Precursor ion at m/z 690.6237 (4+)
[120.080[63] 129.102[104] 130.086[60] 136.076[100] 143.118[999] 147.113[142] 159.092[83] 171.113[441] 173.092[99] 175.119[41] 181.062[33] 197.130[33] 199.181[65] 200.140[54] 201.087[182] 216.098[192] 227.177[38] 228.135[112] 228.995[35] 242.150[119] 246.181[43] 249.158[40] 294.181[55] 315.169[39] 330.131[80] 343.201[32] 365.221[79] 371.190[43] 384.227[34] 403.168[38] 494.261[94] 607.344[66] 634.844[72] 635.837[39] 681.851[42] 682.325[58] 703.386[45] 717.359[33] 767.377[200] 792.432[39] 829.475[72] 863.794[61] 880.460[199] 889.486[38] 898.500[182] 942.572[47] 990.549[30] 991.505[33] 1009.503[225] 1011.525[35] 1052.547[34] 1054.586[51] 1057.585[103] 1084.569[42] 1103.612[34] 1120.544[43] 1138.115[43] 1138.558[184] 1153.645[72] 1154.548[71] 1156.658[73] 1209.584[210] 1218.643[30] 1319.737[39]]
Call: AVSQVAELRGDKWYVDLDNIQIVK
Probability: 0.90
Modifications: none
Formula: C124H199N33O38
Matched intensity: 40%
Neutral mass: 2758.466 Da
Interpreted peaks: y1-H2O (129.102); y1-NH3 (130.086); immonium Y (136.076); a2 (143.118); y1 (147.113); immonium W (159.092); b2 (171.113); y2 (246.181); internal VSQ (315.169); y7 (829.475); y22 3+ (863.794); y8 (942.572); y9 (1057.585); y19 2+ (1138.115); y10 (1156.658); y11 (1319.737)

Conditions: Sample details: organism: Metallosphaera javensis and Candidatus Micrarchaeota ARM-1; material: whole cells; treatment: co-culture with symbiont ARM-1. Protease: trypsin. The spectra come from Orbitrap Exploris 480, and fragmentation was by HCD.